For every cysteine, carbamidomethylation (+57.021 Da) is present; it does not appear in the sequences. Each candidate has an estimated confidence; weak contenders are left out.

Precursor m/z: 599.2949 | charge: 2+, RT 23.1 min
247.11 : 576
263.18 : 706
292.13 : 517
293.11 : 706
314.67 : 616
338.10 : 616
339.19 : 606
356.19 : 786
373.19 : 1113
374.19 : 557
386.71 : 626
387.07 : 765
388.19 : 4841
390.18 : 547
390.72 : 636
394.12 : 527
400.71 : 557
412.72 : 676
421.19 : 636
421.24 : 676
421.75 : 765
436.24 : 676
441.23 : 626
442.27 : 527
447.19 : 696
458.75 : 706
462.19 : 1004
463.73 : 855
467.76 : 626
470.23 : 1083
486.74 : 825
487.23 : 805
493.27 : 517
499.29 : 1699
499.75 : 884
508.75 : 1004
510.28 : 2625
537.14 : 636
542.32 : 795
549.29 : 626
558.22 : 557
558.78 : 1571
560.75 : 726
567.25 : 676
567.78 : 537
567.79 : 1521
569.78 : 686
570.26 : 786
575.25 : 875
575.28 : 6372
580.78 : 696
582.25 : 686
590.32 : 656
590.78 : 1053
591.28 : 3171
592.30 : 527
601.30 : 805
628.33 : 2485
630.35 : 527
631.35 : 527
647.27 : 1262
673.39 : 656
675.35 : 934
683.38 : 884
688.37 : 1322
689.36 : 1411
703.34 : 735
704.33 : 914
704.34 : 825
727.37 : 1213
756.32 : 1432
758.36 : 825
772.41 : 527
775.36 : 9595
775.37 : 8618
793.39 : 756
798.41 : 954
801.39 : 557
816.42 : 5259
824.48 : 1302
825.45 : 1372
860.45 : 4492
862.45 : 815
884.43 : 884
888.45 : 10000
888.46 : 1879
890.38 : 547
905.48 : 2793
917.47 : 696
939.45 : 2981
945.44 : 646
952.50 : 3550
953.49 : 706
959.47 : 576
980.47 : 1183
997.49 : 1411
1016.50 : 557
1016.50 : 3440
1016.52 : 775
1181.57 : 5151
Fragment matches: {"y4": 570.26, "y6 +GE": 756.32, "y7 +K": 884.43, "y8 +L": 997.49, "b4": 442.27, "b5 +G": 499.29, "b6 +E": 628.33, "b6(2+)": 314.67, "b7 +M(ox)": 775.36, "b7(2+)": 388.19, "b8 +L": 888.45, "b9 +Q": 1016.50, "y2-H2O": 292.13, "y2-NH3": 293.11, "y8-NH3": 980.47, "b9-CH4SO": 952.50, "b9-H2O(2+)": 499.75, "a8": 860.45, "parent-NH3(2+)": 590.78, "internal GEM(ox)L": 447.19}
Putative peptide: AELKGEM(ox)LQY [confident, 99%]
PTMs: oxidation on M7; Molecular formula: C52H84N12O18S; Precursor mass error: +0.4 ppm; Explained intensity: 35%; From protein: TonB dependent receptor (CCNA_03615, A0A0H3CDK2); Protein positions: 512-521; Neutral mass: 1196.575 Da; Peptide ends: one end was not made by the enzyme; Stretches of unproven order: A1-E2

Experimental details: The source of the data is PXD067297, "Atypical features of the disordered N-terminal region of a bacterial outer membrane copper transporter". Source organism: Caulobacter vibrioides NA1000. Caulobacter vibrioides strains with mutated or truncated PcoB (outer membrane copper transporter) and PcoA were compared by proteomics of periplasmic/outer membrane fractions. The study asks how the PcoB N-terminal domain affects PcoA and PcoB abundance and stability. Recorded for this sample: strain: NA1000; medium: PYE. The digestion used trypsin. Note that the instrument was timsTOF Pro.